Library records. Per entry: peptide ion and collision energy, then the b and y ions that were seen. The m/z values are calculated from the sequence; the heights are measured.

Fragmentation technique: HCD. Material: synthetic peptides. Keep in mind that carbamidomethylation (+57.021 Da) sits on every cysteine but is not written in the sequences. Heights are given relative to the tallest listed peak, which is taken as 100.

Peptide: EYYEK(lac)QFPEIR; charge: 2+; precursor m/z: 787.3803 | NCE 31
175.119 39 y_1
288.203 35 y_2
293.113 59 b_2
417.246 12 y_3
456.177 5 b_3
495.274 9 y_7++
514.298 100 y_4
641.327 5 y_9++
661.367 79 y_5
785.335 1 b_5
789.425 59 y_6
989.541 45 y_7
1118.584 45 y_8
1157.515 1 b_8
1281.647 25 y_9
1399.642 1 b_10

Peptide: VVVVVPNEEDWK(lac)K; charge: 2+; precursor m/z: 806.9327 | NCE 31
147.113 5 y_1
199.144 100 b_2
298.213 95 b_3
347.229 5 y_2
397.281 60 b_4
496.349 5 b_5
533.308 15 y_3
559.262 15 y_8++
593.402 1 b_6
608.796 5 y_9++
648.335 8 y_4
707.864 1 y_11++
777.378 5 y_5
906.420 1 y_6
965.530 1 b_9
1020.463 4 y_7
1117.516 78 y_8
1216.584 15 y_9
1266.636 1 b_11
1315.653 10 y_10
1414.721 5 y_11

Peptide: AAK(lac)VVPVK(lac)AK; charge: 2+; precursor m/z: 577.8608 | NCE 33
143.081 6 b_2
147.113 3 y_1
218.150 4 y_2
307.697 1 y_5++
343.198 82 b_3
418.266 20 y_3
442.266 15 b_4
469.289 1 b_8++
506.824 5 y_8++
517.334 4 y_4
541.334 2 b_5
542.342 1 y_9++
614.387 100 y_5
638.387 1 b_6
713.456 64 y_6
812.524 50 y_7
1012.640 7 y_8

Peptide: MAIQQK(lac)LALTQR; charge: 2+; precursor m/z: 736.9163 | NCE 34
175.119 41 y_1
203.085 68 b_2
303.178 14 y_2
316.169 18 b_3
404.225 41 y_3
444.228 8 b_4
451.277 2 y_7++
515.306 2 y_8++
517.309 36 y_4
572.286 4 b_5
588.346 81 y_5
701.430 77 y_6
772.402 10 b_6
901.547 79 y_7
1029.605 100 y_8
1157.664 79 y_9
1270.748 12 y_10
1341.785 4 y_11

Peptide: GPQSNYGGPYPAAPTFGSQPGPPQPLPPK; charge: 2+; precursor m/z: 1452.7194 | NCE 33
147.113 4 y_1
155.081 6 b_2
244.166 36 y_2
283.140 11 b_3
341.218 100 y_3
370.172 6 b_4
484.215 5 b_5
551.355 22 y_5
647.278 9 b_6
704.300 3 b_7
776.466 6 y_7
873.519 43 y_8
930.541 8 y_9
1021.437 4 b_10
1027.594 85 y_10
1242.684 5 y_12
1260.564 6 b_13
1299.706 8 y_13
1446.774 8 y_14
1644.874 18 y_16
1715.911 4 y_17
1884.001 5 y_19

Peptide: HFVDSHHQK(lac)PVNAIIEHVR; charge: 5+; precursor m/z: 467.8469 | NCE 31
175.119 79 y_1
270.648 7 y_4++
274.187 11 y_2
285.135 28 b_2
327.190 12 y_5++
362.164 4 b_6++
383.224 10 y_10+++
383.732 9 y_6++
384.203 3 b_3
396.856 26 b_9+++
411.246 20 y_3
419.251 11 y_7++
429.207 40 b_10+++
430.694 7 b_7++
462.230 8 b_11+++
476.272 21 y_8++
494.723 38 b_8++
499.230 9 b_4
525.806 1 y_9++
538.302 9 y_13+++
540.289 45 y_4
574.333 2 y_10++
594.781 100 b_9++
643.307 10 b_10++
653.373 36 y_5
674.391 2 y_11++
684.364 1 y_17+++
692.841 7 b_11++
723.321 5 b_6
766.457 30 y_6
837.494 8 y_7
860.380 3 b_7
951.537 7 y_8
988.438 1 b_8
1188.554 3 b_9

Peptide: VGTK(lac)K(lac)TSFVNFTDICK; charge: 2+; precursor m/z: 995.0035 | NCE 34
147.113 90 y_1
157.097 58 b_2
258.145 69 b_3
458.261 100 b_4
658.377 44 b_5
759.425 48 b_6
993.525 26 b_8
1092.594 30 b_9
1206.636 19 b_10

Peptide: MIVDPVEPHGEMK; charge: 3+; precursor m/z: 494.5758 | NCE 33
147.113 16 y_1
245.132 33 b_2
278.153 18 y_2
301.142 2 y_5++
344.200 2 b_3
349.668 8 y_6++
407.196 1 y_3
414.189 1 y_7++
459.227 3 b_4
463.724 4 y_8++
464.217 21 y_4
512.250 64 y_9++
538.266 1 b_10++
556.280 1 b_5
569.763 8 y_10++
601.276 20 y_5
655.348 1 b_6
698.329 100 y_6
827.372 40 y_7
926.440 26 y_8
1023.493 36 y_9
1138.520 9 y_10
1237.588 1 y_11

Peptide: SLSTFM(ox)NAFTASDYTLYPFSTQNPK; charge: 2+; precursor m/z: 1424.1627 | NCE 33
147.113 3 y_1
201.123 6 b_2
244.166 17 y_2
288.155 2 b_3
358.208 15 y_3
486.267 7 y_4
587.315 14 y_5
674.347 18 y_6
787.380 2 y_13++
797.350 3 b_7
821.415 3 y_7
868.387 5 b_8
918.468 100 y_8
1081.531 29 y_9
1194.615 7 y_10
1295.663 7 y_11
1458.726 3 y_12
1660.785 6 y_14
1731.822 3 y_15

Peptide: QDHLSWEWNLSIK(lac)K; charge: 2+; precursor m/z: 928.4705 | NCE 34
147.113 14 y_1
244.093 3 b_2
347.229 100 y_2
381.152 52 b_3
460.313 18 y_3
494.236 15 b_4
547.345 34 y_4
581.268 10 b_5
598.760 5 b_9++
660.429 12 y_5
767.347 6 b_6
774.472 12 y_6
806.928 5 y_12++
896.390 14 b_7
960.551 17 y_7
1082.469 6 b_8
1089.594 11 y_8
1196.512 6 b_9
1275.673 12 y_9
1309.596 3 b_10
1362.705 27 y_10
1396.628 4 b_11
1475.789 9 y_11
1509.712 3 b_12

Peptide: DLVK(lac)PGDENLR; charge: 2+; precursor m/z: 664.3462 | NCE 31
175.119 35 y_1
229.118 36 b_2
288.203 4 y_2
328.187 12 b_3
399.206 5 b_7++
400.698 14 y_7++
402.246 3 y_3
500.757 17 y_8++
528.303 4 b_4
531.289 9 y_4
606.833 1 y_10++
646.315 11 y_5
703.337 3 y_6
797.404 1 b_7
800.390 100 y_7
1000.506 9 y_8
1099.574 5 y_9

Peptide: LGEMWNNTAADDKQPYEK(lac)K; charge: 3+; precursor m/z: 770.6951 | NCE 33
147.113 20 y_1
171.113 40 b_2
300.155 66 b_3
347.229 55 y_2
368.697 3 y_5++
431.196 4 b_4
476.271 13 y_3
554.288 2 y_8++
617.275 3 b_5
639.335 8 y_4
647.320 5 y_10++
682.838 6 y_11++
733.362 10 y_12++
736.388 100 y_5
790.384 15 y_13++
845.361 2 b_7
847.405 35 y_14++
864.446 7 y_6
940.445 18 y_15++
992.541 13 y_7
1005.965 8 y_16++
1070.486 2 y_17++
1098.997 6 y_18++
1107.568 14 y_8
1222.595 14 y_9
1293.632 22 y_10
1364.669 16 y_11
1465.717 8 y_12
1579.760 3 y_13
1693.803 2 y_14

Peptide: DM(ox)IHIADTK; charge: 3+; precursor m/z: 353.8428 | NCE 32
147.113 66 y_1
217.616 2 y_4++
248.160 100 y_2
257.110 5 b_4++
263.070 8 b_2
274.158 5 y_5++
342.687 18 y_6++
349.171 5 b_6++
363.187 17 y_3
376.154 2 b_3
399.229 18 y_7++
406.684 3 b_7++
434.225 25 y_4
457.208 8 b_8++
472.747 6 y_8++
513.213 9 b_4
547.309 17 y_5
626.297 1 b_5
684.367 6 y_6
697.334 3 b_6

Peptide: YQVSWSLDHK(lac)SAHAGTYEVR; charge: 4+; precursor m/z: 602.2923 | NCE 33
175.119 31 y_1
274.187 50 y_2
292.129 75 b_2
391.198 5 b_3
403.230 4 y_3
466.733 17 y_8++
476.572 7 y_12+++
545.767 7 y_10++
552.609 6 y_14+++
566.293 13 y_4
581.620 30 y_15+++
643.646 22 y_16+++
645.826 14 y_11++
667.341 13 y_5
672.657 45 y_17+++
705.680 18 y_18+++
714.355 61 y_12++
724.362 53 y_6
771.868 52 y_13++
795.400 58 y_7
828.410 25 y_14++
871.926 100 y_15++
932.458 23 y_8
964.966 22 y_16++
1003.496 9 y_9
1008.482 28 y_17++
1090.528 30 y_10
1290.644 13 y_11